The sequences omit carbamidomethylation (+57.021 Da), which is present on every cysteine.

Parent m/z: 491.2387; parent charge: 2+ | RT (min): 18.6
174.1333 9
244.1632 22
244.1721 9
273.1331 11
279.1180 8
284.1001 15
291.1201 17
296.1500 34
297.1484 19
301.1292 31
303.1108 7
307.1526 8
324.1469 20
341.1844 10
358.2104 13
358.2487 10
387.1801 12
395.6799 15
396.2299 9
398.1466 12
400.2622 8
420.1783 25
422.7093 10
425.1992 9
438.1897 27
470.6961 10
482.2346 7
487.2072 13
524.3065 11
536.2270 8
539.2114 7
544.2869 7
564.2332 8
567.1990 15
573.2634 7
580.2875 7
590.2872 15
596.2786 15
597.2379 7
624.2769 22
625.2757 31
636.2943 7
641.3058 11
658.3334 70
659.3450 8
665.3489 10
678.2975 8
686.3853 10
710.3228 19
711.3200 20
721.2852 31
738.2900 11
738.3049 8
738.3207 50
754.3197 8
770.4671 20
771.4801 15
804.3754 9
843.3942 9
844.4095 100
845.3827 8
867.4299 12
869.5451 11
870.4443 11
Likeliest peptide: HWNWNPK [0.95]
Mass error: +1.2 ppm; Backbone bonds with an ion: 5 of 6; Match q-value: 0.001; Termini: one end was not made by the enzyme
Marked peaks:
244.1632 y2
358.2104 y3
544.2869 y4
658.3334 y5
844.4095 y6
422.7093 y6++
324.1469 b2
438.1897 b3
624.2769 b4
738.3049 b5
341.1844 y3-NH3
641.3058 y5-NH3
420.1783 b3-H2O
721.2852 b5-NH3
296.1500 a2
596.2786 a4
482.2346 prec-H2O++
273.1331 int(WN-CO)
301.1292 int(WN)
487.2072 int(WNW)

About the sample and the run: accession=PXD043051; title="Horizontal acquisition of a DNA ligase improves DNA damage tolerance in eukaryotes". The biological material was derived from Adineta vaga. Experimental condition: material: whole animal soluble protein extract. enzyme=trypsin. These spectra were measured on timsTOF Pro.